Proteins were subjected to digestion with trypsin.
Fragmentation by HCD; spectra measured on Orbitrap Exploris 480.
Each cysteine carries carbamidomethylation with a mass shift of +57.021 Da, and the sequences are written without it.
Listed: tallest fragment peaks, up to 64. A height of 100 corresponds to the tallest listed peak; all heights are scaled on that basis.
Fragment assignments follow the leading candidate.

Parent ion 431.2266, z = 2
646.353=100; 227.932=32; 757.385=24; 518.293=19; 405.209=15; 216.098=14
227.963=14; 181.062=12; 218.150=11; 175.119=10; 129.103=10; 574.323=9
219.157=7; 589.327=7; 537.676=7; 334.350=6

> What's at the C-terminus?
The residue is arginine (R).

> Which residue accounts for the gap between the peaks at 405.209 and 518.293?
The interval measures 113.084 and matches leucine or isoleucine (L/I), residue mass 113.084.

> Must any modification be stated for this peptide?
None.

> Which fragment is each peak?
175.119 → y_1 +R
405.209 → y_3 +TE
518.293 → y_4 +I
589.327 → y_5 +A
646.353 → y_6 +G
216.098 → b_2 +SQ
757.385 → y_7-NH3

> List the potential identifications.
SQGAITER - high

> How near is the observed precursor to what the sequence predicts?
The calculated m/z equals 431.2249; accordingly, the error equals +4.0 ppm.

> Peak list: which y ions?
y1, y3, y4, y5 and y6.

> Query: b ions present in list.
b2.

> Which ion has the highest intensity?
That peak, m/z 646.353, is y_6: the last 6 residues (GAITER), charge 1+.